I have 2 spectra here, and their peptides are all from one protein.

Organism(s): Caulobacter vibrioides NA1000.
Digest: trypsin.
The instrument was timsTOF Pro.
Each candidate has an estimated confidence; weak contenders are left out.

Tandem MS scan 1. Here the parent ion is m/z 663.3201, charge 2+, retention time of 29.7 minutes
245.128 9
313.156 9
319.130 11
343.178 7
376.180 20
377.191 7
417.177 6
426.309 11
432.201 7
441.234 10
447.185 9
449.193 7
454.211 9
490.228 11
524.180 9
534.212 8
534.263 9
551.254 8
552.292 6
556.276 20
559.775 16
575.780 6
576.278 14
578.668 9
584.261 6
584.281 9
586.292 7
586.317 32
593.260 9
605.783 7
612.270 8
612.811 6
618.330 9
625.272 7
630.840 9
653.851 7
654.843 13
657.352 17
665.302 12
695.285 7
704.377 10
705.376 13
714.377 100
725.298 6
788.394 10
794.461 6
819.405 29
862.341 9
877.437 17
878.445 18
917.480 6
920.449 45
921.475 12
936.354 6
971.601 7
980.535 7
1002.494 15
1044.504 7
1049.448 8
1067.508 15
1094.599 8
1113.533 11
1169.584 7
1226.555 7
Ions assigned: y3 at 376.18, y5 at 586.32, y6 at 657.35, y7 at 714.38, y8 at 877.44, y10²⁺ at 556.28, y11 at 1226.56, b4 at 449.19, b5 at 612.27, y8 iso1 at 878.45
Potential peptides:
1. VDFSYGAPINDK: 0.99

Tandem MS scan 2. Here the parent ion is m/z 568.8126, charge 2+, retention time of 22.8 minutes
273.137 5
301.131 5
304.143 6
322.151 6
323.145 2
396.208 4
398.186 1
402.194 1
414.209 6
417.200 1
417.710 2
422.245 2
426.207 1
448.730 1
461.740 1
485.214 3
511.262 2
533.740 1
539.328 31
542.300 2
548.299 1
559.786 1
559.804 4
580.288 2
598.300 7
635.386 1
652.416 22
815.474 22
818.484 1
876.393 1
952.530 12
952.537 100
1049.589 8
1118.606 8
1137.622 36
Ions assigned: y5 at 539.33, y6 at 652.42, y7 at 815.47, y8 at 952.54, y9 at 1049.59, b3 at 322.15, b4 at 485.21, b5 at 598.30, y6-NH3 at 635.39, b3-H2O at 304.14, b5-H2O at 580.29, precursor-H2O²⁺ at 559.80, internal HY at 301.13, internal PHYL at 511.26
Potential peptides:
1. SPHYLPGPIR: 0.99

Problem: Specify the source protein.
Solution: TonB-dependent receptor (CCNA_03096, A0A0H3CC95).

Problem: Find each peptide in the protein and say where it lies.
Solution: VDFSYGAPINDK (200-211), SPHYLPGPIR (263-272).

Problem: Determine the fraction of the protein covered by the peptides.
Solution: 22 out of 831 residues (3%).